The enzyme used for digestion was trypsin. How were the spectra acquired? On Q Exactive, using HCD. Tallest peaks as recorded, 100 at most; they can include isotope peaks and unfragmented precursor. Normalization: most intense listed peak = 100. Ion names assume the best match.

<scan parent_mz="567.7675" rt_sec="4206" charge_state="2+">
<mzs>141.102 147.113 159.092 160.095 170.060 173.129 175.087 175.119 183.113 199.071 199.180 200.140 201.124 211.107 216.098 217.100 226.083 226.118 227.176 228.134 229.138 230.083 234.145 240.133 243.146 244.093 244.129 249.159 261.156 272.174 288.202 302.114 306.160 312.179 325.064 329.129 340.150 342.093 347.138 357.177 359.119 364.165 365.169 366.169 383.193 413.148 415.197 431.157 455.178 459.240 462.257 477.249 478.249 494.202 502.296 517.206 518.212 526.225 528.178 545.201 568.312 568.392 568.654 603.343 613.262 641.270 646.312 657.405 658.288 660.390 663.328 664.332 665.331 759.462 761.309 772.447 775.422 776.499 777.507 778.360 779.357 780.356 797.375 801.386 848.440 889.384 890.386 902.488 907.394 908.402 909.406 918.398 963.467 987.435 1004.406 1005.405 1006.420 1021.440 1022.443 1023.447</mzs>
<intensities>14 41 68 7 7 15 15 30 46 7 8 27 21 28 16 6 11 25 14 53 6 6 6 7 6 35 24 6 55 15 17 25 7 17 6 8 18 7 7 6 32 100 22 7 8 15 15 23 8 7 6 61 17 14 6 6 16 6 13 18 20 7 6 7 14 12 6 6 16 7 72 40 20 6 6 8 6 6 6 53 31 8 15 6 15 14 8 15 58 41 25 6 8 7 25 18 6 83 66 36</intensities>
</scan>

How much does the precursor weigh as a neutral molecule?
1133.520 Da, obtained as 2 × (m/z − 1.00728).

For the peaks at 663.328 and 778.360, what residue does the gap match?
The step is 115.032; aspartate (D) has residue mass 115.027 and matches it.

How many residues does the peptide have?
The peptide has 9 residues.

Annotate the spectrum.
y(1) (147.113), y(2) (261.156), y(3) (364.165), y(4) (477.249), y(5) (663.328), y(6) (778.360), y(7) (907.394), y(8) (1021.440), b(2) (228.134), b(3) (357.177), b(5) (658.288), y(2)-18 (243.146), y(2)-17 (244.129), y(3)-17 (347.138), y(4)-18 (459.240), y(7)-18 (889.384), y(8)-17 (1004.406), b(2)-17 (211.107), b(3)-17 (340.150), b(4)-17 (455.178), a(2) (200.140), internal NE-28 (216.098), internal LC (217.100), internal NE-18 (226.083), internal NE (244.093), internal DW (302.114), internal NED (359.119), internal EDW-18 (413.148), internal DWL (415.197), internal EDW (431.157), internal NEDW (545.201), imm W (159.092), imm W+i (160.095), b(2)+i (229.138), y(3)+i (365.169), y(3)+2i (366.169), y(4)+i (478.249), y(5)+i (664.332), y(5)+2i (665.331), y(6)+i (779.357), y(6)+2i (780.356), y(7)-18+i (890.386), y(7)+i (908.402), y(7)+2i (909.406), y(8)-17+i (1005.405), y(8)+i (1022.443), y(8)+2i (1023.447)

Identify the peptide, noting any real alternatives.
INEDWLCNK
ID confidence: 99%
Not ruled out: none found

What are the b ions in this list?
b2, b3 and b5.

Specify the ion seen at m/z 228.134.
The ion observed at m/z 228.134 is b(2). It represents the first 2 residues (IN), charge 1+.

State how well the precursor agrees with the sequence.
Calculation gives m/z 567.7660, hence an error of +2.6 ppm.

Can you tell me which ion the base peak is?
The ion y(3) gives the peak at m/z 364.165; it corresponds to the last 3 residues (CNK), charge 1+.